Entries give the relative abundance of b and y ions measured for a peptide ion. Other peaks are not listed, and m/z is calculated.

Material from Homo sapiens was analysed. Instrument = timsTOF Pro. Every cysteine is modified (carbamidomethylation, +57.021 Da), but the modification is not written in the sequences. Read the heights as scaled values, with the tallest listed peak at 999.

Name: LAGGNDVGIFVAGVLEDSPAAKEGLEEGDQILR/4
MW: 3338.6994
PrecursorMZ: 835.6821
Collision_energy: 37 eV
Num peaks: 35
401.287 585 y3
480.243 292 y8++
528.241 390 b6
529.346 920 y4
536.785 505 y9++
627.310 55 b7
644.373 414 y5
684.331 670 b8
693.865 627 y12++
701.394 798 y6
729.383 487 y13++
764.902 426 y14++
797.415 457 b9
813.428 634 y15++
830.437 469 y7
856.944 396 y16++
914.458 658 y17++
944.484 500 b10
959.479 244 y8
978.979 999 y18++
1035.521 950 y19++
1043.552 481 b11
1072.563 292 y9
1085.055 134 y20++
1113.566 445 y21++
1114.589 500 b12
1129.585 341 y10
1134.579 329 b24++
1149.085 560 y22++
1171.611 219 b13
1198.619 177 y23++
1258.627 372 y11
1272.153 110 y24++
1383.763 231 b15
1386.722 402 y12

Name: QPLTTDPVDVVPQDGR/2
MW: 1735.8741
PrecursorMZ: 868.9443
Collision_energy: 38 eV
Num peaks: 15
339.203 323 b3
440.250 241 b4
475.226 258 y4
541.298 500 b5
572.279 999 y5
656.325 237 b6
671.347 39 y6
770.416 250 y7
852.446 280 b8
885.442 250 y8
984.511 47 y9
1066.542 43 b10
1081.564 258 y10
1165.610 47 b11
1196.591 56 y11

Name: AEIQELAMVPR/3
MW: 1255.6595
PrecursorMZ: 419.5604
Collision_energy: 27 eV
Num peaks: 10
272.172 627 y2
314.171 438 b3
371.240 999 y3
442.230 553 b4
502.281 892 y4
571.272 405 b5
573.318 751 y5
684.356 735 b6
686.402 446 y6
815.444 570 y7

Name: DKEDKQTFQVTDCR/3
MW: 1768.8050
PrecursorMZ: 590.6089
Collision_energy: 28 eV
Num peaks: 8
335.150 977 y2
488.199 135 b4
496.738 977 b8++
551.224 696 y4
577.767 999 y9++
650.293 797 y5
778.351 561 y6
845.400 763 b7

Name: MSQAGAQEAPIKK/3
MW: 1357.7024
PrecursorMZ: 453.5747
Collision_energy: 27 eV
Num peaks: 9
243.176 442 y4++
275.208 999 y2
278.694 126 y5++
388.292 347 y3
471.274 366 y9++
485.345 686 y4
556.382 324 y5
674.293 168 b7
803.335 255 b8

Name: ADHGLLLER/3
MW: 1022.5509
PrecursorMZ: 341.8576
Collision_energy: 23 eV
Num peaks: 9
304.162 243 y2
304.164 225 b6++
324.130 368 b3
381.152 999 b4
417.246 302 y3
494.236 166 b5
530.330 264 y4
607.320 125 b6
700.435 231 y6

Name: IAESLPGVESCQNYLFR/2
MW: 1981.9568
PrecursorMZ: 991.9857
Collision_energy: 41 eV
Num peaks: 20
314.171 154 b3
322.187 292 y2
401.203 908 b4
435.271 238 y3
514.287 999 b5
598.335 278 y4
611.340 211 b6
712.378 168 y5
767.430 530 b8
896.472 181 b9
983.504 188 b10
1000.467 34 y7
1087.499 188 y8
1216.542 359 y9
1271.594 70 b12
1315.610 168 y10
1372.631 302 y11
1469.684 288 y12
1661.784 30 b15
1669.800 37 y14

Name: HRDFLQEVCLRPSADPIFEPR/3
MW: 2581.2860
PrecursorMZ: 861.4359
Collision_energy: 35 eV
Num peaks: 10
272.172 689 y2
294.167 833 b2
409.194 568 b3
463.728 923 b7++
593.277 999 b9++
758.420 704 y6
855.431 166 b14++
912.944 620 b15++
1145.070 492 y19++
1156.068 643 b19++

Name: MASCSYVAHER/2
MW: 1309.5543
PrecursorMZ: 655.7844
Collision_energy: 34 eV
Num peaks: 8
290.117 999 b3
304.162 782 y2
441.220 722 y3
512.258 855 y4
611.326 626 y5
774.389 590 y6
861.421 806 y7
1108.484 518 y9

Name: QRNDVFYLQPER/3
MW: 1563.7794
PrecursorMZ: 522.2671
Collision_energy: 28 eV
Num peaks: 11
399.210 370 b3
401.214 858 y3
514.237 275 b4
529.273 873 y4
613.305 559 b5
642.357 999 y5
760.374 456 b6
805.420 590 y6
923.437 118 b7
1036.521 205 b8
1051.557 818 y8

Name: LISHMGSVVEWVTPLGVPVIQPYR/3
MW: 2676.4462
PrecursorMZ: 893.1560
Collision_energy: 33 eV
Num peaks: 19
435.235 493 y3
436.753 687 y7++
563.294 479 y4
619.866 555 y11++
620.313 62 b11++
669.847 999 b12++
670.390 423 y12++
676.378 645 y5
720.371 409 b13++
726.360 291 b7
853.950 590 b16++
872.499 618 y7
903.485 298 b17++
971.567 395 y8
1028.589 569 y9
1122.116 312 b21++
1238.726 340 y11
1339.773 534 y12
1439.735 69 b13